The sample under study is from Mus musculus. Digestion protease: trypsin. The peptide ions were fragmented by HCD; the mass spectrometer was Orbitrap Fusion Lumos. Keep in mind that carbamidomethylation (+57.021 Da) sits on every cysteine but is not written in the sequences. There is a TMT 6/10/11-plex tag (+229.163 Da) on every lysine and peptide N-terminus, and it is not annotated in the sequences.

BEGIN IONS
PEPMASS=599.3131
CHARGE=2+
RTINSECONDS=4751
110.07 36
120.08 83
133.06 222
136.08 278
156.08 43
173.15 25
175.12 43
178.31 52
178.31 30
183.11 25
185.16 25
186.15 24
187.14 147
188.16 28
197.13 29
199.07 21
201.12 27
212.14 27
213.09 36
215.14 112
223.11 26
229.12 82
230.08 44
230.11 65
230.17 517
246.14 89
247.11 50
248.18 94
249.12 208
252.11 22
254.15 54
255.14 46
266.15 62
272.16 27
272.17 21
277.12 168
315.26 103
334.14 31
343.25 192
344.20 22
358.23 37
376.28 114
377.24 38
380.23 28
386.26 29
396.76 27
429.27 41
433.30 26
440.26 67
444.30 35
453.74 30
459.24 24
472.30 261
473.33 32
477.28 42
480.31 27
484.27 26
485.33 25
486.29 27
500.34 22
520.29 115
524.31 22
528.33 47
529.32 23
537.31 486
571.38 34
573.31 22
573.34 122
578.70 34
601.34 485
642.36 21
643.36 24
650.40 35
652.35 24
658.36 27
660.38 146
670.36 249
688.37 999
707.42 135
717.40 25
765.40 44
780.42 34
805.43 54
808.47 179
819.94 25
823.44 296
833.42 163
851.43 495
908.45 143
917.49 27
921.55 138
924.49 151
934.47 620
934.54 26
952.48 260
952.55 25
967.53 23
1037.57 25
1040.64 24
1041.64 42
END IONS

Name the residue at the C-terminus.
It is asparagine (N).

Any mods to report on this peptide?
None.

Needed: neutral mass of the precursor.
1196.612 Da, from (m/z − 1.00728) × 2.

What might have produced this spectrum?
IEESYTLN, almost certain, 99%

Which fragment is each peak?
y1 = 133.06, immonium Y = 136.08, int. TL-CO = 187.14, int. TL-H2O = 197.13, int. TL = 215.14, y2-NH3 = 229.12, tag ion = 230.17, y2 = 246.14, a1 = 315.26, b1 = 343.25, a2 = 444.30, b2 = 472.30, a3 = 573.34, b3 = 601.34, a4 = 660.38, b4-H2O = 670.36, b4 = 688.37, a5 = 823.44, b5-H2O = 833.42, b5 = 851.43, a6 = 924.49, b6-H2O = 934.47, b6 = 952.48

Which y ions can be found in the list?
y1 and y2.

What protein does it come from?
Leukocyte elastase inhibitor A (Serpinb1a, Q9D154), residues 278 to 285.

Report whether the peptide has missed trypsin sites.
None.